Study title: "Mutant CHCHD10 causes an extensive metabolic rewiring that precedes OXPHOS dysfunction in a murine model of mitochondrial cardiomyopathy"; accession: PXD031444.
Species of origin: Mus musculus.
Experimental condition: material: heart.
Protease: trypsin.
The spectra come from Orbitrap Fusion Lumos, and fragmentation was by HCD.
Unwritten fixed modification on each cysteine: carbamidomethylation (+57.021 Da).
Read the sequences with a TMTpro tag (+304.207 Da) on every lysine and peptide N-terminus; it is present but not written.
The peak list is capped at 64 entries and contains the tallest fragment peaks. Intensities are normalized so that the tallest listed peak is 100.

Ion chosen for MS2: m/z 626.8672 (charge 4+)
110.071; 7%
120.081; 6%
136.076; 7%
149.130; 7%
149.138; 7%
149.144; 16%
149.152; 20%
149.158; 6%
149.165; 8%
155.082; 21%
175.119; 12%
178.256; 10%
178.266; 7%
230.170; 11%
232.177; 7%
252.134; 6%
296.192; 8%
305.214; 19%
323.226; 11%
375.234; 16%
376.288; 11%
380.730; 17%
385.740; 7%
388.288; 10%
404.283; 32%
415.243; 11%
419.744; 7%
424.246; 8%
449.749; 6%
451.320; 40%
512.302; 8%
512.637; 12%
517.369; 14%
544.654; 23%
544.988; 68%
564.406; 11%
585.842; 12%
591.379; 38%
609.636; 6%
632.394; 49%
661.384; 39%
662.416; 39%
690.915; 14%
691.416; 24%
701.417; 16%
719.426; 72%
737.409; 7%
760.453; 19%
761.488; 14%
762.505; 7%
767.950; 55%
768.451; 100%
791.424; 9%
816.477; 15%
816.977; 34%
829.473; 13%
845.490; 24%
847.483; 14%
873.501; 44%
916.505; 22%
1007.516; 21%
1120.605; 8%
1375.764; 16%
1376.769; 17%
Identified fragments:
| m/z | ion |
|---|---|
| 175.119 | y1 +R |
| 375.234 | y3 +VT |
| 585.842 | y7(2+) |
| 690.915 | y9(2+) +PI |
| 767.950 | y11(2+) +PG |
| 512.302 | y11(3+) |
| 544.654 | y12(3+) +P |
| 404.283 | b1 +V |
| 517.369 | b2 +L |
| 632.394 | b3 +D |
| 719.426 | b4 +S |
| 816.477 | b5 +P |
| 873.501 | b6 +G |
| 701.417 | b4-18 |
| 376.288 | a1 |
| 252.134 | internal PGP |
| 120.081 | immonium F |
| 305.214 | whole tag |
| 512.637 | y11(3+) 13C |
| 768.451 | y11(2+) 13C |
Proposed sequence: VLDSPGPPGPITFKDVTR [99%]
Modified residues: only the fixed ones | Explained intensity: 43% | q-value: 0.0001 | Protein's organism: Mus musculus